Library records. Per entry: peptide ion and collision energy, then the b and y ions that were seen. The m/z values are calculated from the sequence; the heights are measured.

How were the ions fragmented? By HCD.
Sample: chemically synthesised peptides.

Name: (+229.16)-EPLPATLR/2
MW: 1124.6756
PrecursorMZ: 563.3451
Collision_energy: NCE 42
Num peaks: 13
175.1190 73 y_1
288.2030 8 y_2
359.2128 92 b_1
389.2507 4 y_3
456.2656 24 b_2
460.2878 4 y_4
557.3406 28 y_5
569.3496 88 b_3
666.4024 4 b_4
670.4246 5 y_6
737.4395 26 b_5
767.4774 100 y_7
838.4872 13 b_6

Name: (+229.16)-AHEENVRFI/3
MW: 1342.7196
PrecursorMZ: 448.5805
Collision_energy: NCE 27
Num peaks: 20
132.1019 6 y_1
219.6367 42 b_2^2+
279.1703 7 y_2
284.1581 64 b_3^2+
301.2073 23 b_1
348.6794 50 b_4^2+
405.7008 25 b_5^2+
435.2714 26 y_3
438.2662 100 b_2
453.7376 1 y_7^2+
455.2350 5 b_6^2+
522.2671 1 y_8^2+
533.2856 5 b_7^2+
534.3398 19 y_4
567.3088 11 b_3
606.8198 4 b_8^2+
648.3828 50 y_5
696.3514 3 b_4
777.4254 32 y_6
906.4680 10 y_7

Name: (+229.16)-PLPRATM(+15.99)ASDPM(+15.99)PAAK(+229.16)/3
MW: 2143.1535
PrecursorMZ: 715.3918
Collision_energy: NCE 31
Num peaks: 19
308.2050 13 y_4^2+
376.2757 7 y_1
430.2491 14 y_6^2+
440.3070 3 b_2
447.3128 8 y_2
487.7625 1 y_7^2+
518.3500 5 y_3
585.8287 2 b_9^2+
615.4027 48 y_4
643.3422 100 b_10^2+
691.8686 5 b_11^2+
762.4381 2 y_5
765.3863 12 b_12^2+
849.4313 2 b_14^2+
852.9341 2 y_14^2+
859.4909 35 y_6
884.9498 1 b_15^2+
1170.6503 1 b_9
1285.6772 12 b_10

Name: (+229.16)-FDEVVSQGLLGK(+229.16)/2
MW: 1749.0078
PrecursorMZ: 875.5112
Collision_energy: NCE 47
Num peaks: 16
376.2757 20 y_1
377.2386 23 b_1
433.2972 38 y_2
492.2656 100 b_2
546.3813 15 y_3
621.3082 83 b_3
659.4653 3 y_4
716.4868 6 y_5
720.3766 34 b_4
819.4450 13 b_5
844.5453 1 y_6
906.4770 5 b_6
931.5774 4 y_7
1030.6458 1 y_8
1034.5356 2 b_7
1091.5570 5 b_8

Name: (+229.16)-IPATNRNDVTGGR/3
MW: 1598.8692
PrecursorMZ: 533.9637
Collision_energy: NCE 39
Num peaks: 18
175.1190 17 y_1
289.1619 10 y_3
343.2543 63 b_1
390.2096 20 y_4
441.7716 7 b_6^2+
489.2780 43 y_5
498.7930 3 b_7^2+
511.3441 20 b_3
556.3065 53 b_8^2+
604.3049 10 y_6
605.8407 7 b_9^2+
612.3918 7 b_4
629.3184 100 y_12^2+
656.3646 7 b_10^2+
684.8753 7 b_11^2+
713.3860 13 b_12^2+
718.3478 17 y_7
726.4348 3 b_5

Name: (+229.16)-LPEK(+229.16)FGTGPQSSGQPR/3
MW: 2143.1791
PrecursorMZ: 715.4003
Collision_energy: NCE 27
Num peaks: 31
175.1190 6 y_1
272.1717 9 y_2
343.2543 54 b_1
428.7172 2 y_8^2+
440.3070 1 b_2
457.2518 3 y_4
463.8074 8 b_4^2+
537.3416 7 b_5^2+
544.2838 5 y_5
565.8524 5 b_6^2+
569.3496 6 b_3
616.3762 10 b_7^2+
631.3158 9 y_6
644.8869 15 b_8^2+
693.4133 2 b_9^2+
757.4426 7 b_10^2+
759.3744 4 y_7
788.4257 13 y_13^2+
800.9586 4 b_11^2+
844.4746 3 b_12^2+
852.9470 5 y_14^2+
856.4272 11 y_8
872.9854 6 b_13^2+
901.4733 100 y_15^2+
913.4486 16 y_9
937.0146 10 b_14^2+
985.5410 7 b_15^2+
1014.4963 7 y_10
1071.5178 15 y_11
1218.5862 14 y_12
1288.7666 2 b_8

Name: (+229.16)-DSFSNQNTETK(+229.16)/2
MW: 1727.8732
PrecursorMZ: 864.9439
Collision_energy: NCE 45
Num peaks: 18
345.1971 100 b_1
376.2757 48 y_1
432.2292 65 b_2
477.3234 45 y_2
579.2976 35 b_3
606.3660 15 y_3
649.3329 1 y_9^2+
666.3297 23 b_4
707.4137 11 y_4
780.3726 25 b_5
821.4566 8 y_5
908.4312 11 b_6
949.5152 4 y_6
1022.4741 10 b_7
1063.5581 2 y_7
1123.5217 2 b_8
1150.5901 3 y_8
1252.5643 2 b_9

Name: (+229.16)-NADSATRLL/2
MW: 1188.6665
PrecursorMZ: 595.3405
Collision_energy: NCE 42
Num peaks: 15
132.1019 7 y_1
245.1860 15 y_2
344.2131 37 b_1
401.2871 8 y_3
415.2502 21 b_2
473.2512 37 b_7^2+
502.3347 6 y_4
529.7932 5 b_8^2+
530.2772 100 b_3
617.3092 52 b_4
660.4039 85 y_6
688.3463 54 b_5
775.4308 7 y_7
789.3940 19 b_6
846.4680 11 y_8

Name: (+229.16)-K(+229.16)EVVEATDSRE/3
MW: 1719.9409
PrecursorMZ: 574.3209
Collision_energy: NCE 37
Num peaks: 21
148.0604 8 y_1
294.2177 7 b_1^2+
304.1616 1 y_2
358.7390 38 b_2^2+
391.1936 100 y_3
408.2732 28 b_3^2+
457.8074 17 b_4^2+
506.2205 1 y_4
522.3287 37 b_5^2+
557.8472 18 b_6^2+
607.2682 3 y_5
608.3711 9 b_7^2+
665.8846 83 b_8^2+
678.3053 9 y_6
709.4006 6 b_9^2+
807.3479 8 y_7
815.5391 2 b_3
906.4163 6 y_8
914.6075 2 b_4
1005.4847 2 y_9
1134.5273 3 y_10

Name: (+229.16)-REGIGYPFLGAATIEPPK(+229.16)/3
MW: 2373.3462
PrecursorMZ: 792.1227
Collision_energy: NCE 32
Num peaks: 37
237.1679 7 y_2^2+
285.6943 30 y_3^2+
376.2757 31 y_1
386.2713 1 b_1
453.2558 5 b_6^2+
473.3285 27 y_2
501.7821 6 b_7^2+
515.3139 1 b_2
570.3813 100 y_3
575.3163 16 b_8^2+
631.8584 17 b_9^2+
660.3691 25 b_10^2+
685.4194 1 b_4
695.8876 38 b_11^2+
699.4238 25 y_4
731.4062 42 b_12^2+
735.4319 1 y_12^2+
742.4409 2 b_5
781.9301 47 b_13^2+
812.5079 10 y_5
816.9636 1 y_13^2+
838.4721 16 b_14^2+
902.9934 52 b_15^2+
905.5042 9 b_6
913.5556 12 y_6
951.5198 2 b_16^2+
984.5927 6 y_7
1055.6299 1 y_8
1112.6512 5 y_9
1149.6254 5 b_8
1262.7095 4 b_9
1319.7310 3 b_10
1390.7681 3 b_11
1461.8052 4 b_12
1562.8528 3 b_13
1675.9369 1 b_14
1804.9795 4 b_15

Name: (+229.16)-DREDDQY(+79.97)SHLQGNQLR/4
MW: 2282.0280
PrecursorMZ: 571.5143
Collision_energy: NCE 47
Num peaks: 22
175.1190 44 y_1
251.1528 14 b_2^2+
288.2030 8 y_2
315.6741 5 b_3^2+
345.1971 17 b_1
373.1875 44 b_4^2+
416.2616 5 y_3
430.7010 100 b_5^2+
483.2674 2 y_8^2+
485.8628 3 b_9^3+
494.7303 53 b_6^2+
501.2982 3 b_2
530.3045 5 y_4
587.3260 38 y_5
616.2451 20 b_7^2+
659.7612 11 b_8^2+
715.3846 33 y_6
745.3678 5 b_4
828.4686 19 y_7
860.3947 12 b_5
988.4533 5 b_6
1052.5596 2 y_9

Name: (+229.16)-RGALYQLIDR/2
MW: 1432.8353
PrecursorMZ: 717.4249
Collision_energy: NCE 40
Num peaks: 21
175.1190 100 y_1
290.1459 6 y_2
386.2713 12 b_1
395.7423 7 b_5^2+
403.2299 3 y_3
443.2928 1 b_2
459.7716 50 b_6^2+
514.3299 2 b_3
516.3140 23 y_4
572.8557 3 b_8^2+
630.3691 15 b_9^2+
644.3726 5 y_5
790.4773 13 b_5
807.4359 6 y_6
918.5359 20 b_6
920.5200 4 y_7
991.5571 4 y_8
1031.6199 12 b_7
1048.5786 26 y_9
1144.7040 4 b_8
1259.7310 33 b_9

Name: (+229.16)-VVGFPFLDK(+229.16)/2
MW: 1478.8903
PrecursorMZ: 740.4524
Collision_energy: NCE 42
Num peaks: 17
329.2386 100 b_1
376.2757 98 y_1
424.7576 1 y_5^2+
428.3070 39 b_2
485.3285 67 b_3
491.3027 21 y_2
604.3867 51 y_3
632.3969 32 b_4
729.4497 2 b_5
751.4551 6 y_4
848.5079 40 y_5
876.5181 5 b_6
989.6022 1 b_7
995.5764 4 y_6
1052.5978 7 y_7
1104.6292 4 b_8
1151.6663 6 y_8